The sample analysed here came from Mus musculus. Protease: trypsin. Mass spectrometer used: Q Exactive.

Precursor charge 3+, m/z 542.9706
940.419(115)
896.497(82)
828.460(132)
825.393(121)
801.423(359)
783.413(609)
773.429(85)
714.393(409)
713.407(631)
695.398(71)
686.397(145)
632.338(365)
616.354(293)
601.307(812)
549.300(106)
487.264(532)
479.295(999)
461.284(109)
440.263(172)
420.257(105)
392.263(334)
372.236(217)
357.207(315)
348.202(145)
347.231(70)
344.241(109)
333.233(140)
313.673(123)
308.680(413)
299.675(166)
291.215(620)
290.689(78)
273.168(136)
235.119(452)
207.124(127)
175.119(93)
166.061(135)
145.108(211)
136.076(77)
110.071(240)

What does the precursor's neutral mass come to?
Take the m/z, subtract 1.00728, multiply what remains by 3, and you get 1625.890 Da.

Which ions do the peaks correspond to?
110.07  immonium H
145.11  intact tag
207.12  internal PH-CO
235.12  internal PH
273.17  b2
291.22  y1
299.68  y4-H2O++
308.68  y4++
344.24  a3
348.20  y5-H2O++
357.21  y5++
372.24  b3
392.26  y2
461.28  y3-H2O
479.30  y3
487.26  b4
601.31  b6
616.35  y4
686.40  a7
695.40  y5-H2O
713.41  y5
714.39  b7
773.43  a8
783.41  b8-H2O
801.42  b8
896.50  b9-H2O

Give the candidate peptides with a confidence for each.
[iTRAQ4plex]-GAVDGGLSIPHSTK[iTRAQ4plex]
Conf.: firm

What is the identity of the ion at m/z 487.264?
The ion observed at m/z 487.264 is b4. It represents the first 4 residues (GAVD), charge 1+.

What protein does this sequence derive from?
Large ribosomal subunit protein uL18 (Rpl5, P47962), residues 165 to 178.

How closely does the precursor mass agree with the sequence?
The mass error is -5.0 ppm, as the calculated m/z is 542.9733.

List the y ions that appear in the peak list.
y1, y2, y3, y4 and y5.